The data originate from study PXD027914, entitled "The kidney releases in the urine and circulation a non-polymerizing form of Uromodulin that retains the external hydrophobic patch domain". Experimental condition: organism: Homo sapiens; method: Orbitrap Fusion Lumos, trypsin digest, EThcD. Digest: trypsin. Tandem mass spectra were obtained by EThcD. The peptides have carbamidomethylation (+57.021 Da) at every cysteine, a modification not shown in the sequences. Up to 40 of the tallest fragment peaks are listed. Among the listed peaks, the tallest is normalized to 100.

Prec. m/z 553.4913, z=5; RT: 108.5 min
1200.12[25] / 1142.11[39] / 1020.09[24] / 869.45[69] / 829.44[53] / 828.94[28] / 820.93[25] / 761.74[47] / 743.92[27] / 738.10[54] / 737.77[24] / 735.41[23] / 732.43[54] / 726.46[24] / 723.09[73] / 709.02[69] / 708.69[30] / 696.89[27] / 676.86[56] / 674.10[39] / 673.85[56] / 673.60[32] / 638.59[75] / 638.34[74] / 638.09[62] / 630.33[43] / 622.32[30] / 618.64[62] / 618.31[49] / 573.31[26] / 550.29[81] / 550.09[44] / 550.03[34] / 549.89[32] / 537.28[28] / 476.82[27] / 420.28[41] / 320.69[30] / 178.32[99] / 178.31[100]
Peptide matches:
#1 DVLQLAASLDQGSEHPLAHAIVDHAR [60%]
Assignments: 550.29 [p-NH3⁵⁺ iso1], 709.02 [y20³⁺ iso1], 869.45 [y16²⁺], 618.64 [y17³⁺ iso1], 618.31 [y17³⁺], 761.74 [c22³⁺], 550.09 [p-NH3⁵⁺], 1142.11 [c22²⁺], 549.89 [p-H2O⁵⁺], 708.69 [y20³⁺], 537.28 [y15³⁺]